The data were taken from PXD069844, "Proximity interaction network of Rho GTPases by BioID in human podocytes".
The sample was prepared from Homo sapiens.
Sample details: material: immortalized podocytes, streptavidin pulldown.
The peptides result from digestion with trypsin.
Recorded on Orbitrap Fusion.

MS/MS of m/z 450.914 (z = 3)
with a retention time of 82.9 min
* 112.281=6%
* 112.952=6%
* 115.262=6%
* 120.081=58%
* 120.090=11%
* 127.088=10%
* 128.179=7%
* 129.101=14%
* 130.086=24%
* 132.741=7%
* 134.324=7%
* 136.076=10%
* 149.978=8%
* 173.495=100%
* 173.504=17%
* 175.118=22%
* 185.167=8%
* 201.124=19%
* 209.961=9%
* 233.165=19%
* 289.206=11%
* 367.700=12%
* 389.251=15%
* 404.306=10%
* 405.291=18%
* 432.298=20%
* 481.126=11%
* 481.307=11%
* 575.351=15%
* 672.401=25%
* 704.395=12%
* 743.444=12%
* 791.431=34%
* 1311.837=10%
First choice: FIEGISEK(cm)TLR (0.75)
Neutral mass: 1349.720 Da
Fragment matches:
y1	175.12
y3	389.25
y4	575.35
y5	704.40
y6	791.43
a2	233.17
F immonium	120.08